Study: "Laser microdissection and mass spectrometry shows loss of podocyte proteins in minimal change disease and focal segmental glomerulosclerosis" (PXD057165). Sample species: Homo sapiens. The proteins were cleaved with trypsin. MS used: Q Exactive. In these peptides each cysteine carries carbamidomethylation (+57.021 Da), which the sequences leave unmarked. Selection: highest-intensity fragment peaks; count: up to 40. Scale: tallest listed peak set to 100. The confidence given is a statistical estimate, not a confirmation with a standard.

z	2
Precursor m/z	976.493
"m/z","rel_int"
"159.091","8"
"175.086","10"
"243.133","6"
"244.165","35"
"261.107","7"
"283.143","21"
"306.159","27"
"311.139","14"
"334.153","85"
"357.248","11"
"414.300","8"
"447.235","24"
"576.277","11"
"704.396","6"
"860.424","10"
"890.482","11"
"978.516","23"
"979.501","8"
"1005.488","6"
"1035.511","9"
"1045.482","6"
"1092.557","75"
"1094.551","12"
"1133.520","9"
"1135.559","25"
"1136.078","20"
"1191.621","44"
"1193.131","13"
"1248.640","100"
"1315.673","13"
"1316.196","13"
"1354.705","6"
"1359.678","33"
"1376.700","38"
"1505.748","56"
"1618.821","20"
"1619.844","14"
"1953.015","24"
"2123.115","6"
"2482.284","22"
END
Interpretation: FWLEQGVDSSVFEALPK, high
Modifications: none | Intensity explained: 68% | Bond coverage: 10 of 16 | Source protein: Out at first protein homolog (OAF, Q86UD1) | Position in protein: 178-194 | Organism: Homo sapiens
Labelled peaks: 244.165 [y2] | 357.248 [y3] | 704.396 [y6] | 890.482 [y8] | 1092.557 [y10] | 1191.621 [y11] | 1248.640 [y12] | 1376.700 [y13] | 1505.748 [y14] | 1618.821 [y15] | 334.153 [b2] | 447.235 [b3] | 576.277 [b4] | 860.424 [b7] | 1359.678 [y13-NH3] | 306.159 [a2] | 243.133 [internal LE] | 159.091 [W immonium]